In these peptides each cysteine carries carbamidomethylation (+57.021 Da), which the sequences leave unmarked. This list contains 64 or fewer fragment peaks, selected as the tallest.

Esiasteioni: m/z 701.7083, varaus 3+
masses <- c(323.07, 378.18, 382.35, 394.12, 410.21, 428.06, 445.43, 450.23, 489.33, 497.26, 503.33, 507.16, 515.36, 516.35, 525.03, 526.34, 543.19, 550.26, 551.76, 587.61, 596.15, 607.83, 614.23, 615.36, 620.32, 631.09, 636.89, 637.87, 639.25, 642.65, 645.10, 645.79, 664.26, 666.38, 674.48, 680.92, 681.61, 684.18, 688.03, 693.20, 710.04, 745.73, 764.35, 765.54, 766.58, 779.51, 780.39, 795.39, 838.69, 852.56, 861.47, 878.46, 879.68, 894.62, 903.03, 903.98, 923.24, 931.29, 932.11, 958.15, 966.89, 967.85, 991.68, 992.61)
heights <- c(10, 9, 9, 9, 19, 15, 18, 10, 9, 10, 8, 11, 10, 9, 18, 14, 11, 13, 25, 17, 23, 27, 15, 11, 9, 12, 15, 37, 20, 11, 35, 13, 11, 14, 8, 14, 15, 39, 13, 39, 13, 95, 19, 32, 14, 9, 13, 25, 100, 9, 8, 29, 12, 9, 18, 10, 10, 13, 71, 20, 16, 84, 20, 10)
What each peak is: 445.43 y4, 680.92 y12++, 745.73 y13++, 838.69 y15++, 903.03 y16++, 645.10 y18+++, 515.36 b6, 614.23 b7, 878.46 b17++, 410.21 b5-H2O
Proposed sequence: GLAGESVEFQNLATLKPSNK (high, 99%)
Calculated mass: 2102.1008 Da
Backbone bonds with an ion: 8 of 19
Species: Homo sapiens
Order not shown by the fragments: G1-L2, A3-G4, F9-K16, S18-K20

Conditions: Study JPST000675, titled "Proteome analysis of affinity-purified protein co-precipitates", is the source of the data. The biological source of the sample is Homo sapiens. Proteins co-purifying with affinity-purified constructs from nucleosome/chromatin fractions of HEK293T cells were identified by mass spectrometry. The sample: strain: HEK293T; material: nucleosome/chromatin fraction; extract: affinity purification. Proteolysis: trypsin. Fragment masses are of low resolution, good to about 0.5 m/z.